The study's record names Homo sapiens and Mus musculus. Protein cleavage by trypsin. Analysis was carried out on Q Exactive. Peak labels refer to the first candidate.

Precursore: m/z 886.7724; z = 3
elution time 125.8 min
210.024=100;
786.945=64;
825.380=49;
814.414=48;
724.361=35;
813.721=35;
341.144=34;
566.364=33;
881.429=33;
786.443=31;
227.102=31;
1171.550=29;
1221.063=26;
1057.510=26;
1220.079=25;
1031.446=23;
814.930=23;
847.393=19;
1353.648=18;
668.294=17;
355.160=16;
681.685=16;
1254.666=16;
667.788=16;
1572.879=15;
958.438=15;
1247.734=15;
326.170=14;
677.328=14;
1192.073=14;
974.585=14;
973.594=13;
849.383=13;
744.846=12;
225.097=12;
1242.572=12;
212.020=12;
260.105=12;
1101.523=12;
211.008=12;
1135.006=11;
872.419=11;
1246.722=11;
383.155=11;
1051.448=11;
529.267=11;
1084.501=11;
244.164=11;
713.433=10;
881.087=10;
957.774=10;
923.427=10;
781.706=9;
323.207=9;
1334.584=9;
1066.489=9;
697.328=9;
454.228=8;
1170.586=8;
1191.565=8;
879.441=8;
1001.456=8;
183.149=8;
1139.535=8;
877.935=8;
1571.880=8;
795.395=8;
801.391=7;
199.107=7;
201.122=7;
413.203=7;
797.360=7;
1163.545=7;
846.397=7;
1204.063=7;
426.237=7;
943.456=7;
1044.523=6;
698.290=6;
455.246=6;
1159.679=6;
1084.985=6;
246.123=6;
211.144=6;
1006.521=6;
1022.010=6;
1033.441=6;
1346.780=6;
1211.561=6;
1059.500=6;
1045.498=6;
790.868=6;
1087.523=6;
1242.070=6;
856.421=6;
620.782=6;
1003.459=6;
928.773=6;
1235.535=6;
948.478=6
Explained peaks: y9 at 1057.510, y9++ at 529.267, y10 +L at 1170.586, y14++ at 814.414, y16++ +EE at 943.456, b2 +MQ at 260.105, b8 at 1031.446, b10 +FG at 1235.535, b12++ +PR at 744.846, b13++ +L at 801.391, b18++ at 1101.523, b21++ +PNA at 1242.572, y7-NH3 at 846.397, y20-NH3++ at 1191.565, prec-NH3+++ at 881.087, y20-NH3++ isotope at 1192.073
Potential peptides:
1. MQIDEREEFGPRLPPVFC(cam)PNAR (0.90)
Calculated monoisotopic mass: 2657.2843 Da
Bonds covered: 8 of 21
Protein: G patch domain-containing protein 1 (GPATCH1, Q9BRR8)
Protein positions: 822-843
Species: Homo sapiens